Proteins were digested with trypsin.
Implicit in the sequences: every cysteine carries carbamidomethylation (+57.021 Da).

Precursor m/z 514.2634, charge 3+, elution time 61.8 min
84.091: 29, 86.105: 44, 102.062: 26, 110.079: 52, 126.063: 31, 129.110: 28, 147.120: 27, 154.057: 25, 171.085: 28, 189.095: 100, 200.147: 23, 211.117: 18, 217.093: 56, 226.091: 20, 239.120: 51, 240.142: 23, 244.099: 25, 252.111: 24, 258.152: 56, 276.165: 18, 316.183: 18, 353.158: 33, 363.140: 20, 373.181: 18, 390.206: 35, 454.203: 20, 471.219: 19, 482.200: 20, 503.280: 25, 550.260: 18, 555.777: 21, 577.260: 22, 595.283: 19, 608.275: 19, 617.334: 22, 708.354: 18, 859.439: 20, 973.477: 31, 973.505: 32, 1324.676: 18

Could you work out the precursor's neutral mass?
It is 1539.768 Da, since (m/z − 1.00728) × 3 gives that value.

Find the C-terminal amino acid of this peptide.
Lysine, i.e. K.

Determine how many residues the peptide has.
13 amino acid residues.

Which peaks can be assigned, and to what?
503.280 y4, 617.334 y5 +N, 859.439 y7 +EL, 973.505 y8 +N, 555.777 y9²⁺ +H, 1324.676 y11 +IT, 550.260 b5-H2O, 454.203 b8-NH3²⁺

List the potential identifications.
SEITHNELNLNEK
Probability: 0.99